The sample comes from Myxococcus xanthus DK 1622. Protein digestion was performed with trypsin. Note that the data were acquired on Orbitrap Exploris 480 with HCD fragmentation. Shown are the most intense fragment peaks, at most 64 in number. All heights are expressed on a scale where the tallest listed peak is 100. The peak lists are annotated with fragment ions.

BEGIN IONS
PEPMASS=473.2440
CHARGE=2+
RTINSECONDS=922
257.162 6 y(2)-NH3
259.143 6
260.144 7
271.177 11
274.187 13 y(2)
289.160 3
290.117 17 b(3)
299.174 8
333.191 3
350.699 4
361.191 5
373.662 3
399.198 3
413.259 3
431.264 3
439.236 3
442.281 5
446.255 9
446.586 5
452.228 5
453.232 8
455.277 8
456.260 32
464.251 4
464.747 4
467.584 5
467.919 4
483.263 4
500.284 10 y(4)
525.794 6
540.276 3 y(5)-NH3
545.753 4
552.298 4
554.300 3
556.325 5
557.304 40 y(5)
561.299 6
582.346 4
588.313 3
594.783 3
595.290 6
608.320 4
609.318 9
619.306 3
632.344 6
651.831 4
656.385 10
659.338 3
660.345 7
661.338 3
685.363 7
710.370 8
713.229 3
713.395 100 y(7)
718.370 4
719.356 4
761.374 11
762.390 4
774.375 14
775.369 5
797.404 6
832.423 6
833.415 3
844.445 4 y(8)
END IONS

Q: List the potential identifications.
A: TMGVGPEVR
Reliability: high, 99%

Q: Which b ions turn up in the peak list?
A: b3.

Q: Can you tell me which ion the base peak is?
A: What appears at m/z 713.395 is y(7), namely the last 7 residues (GVGPEVR), charge 1+.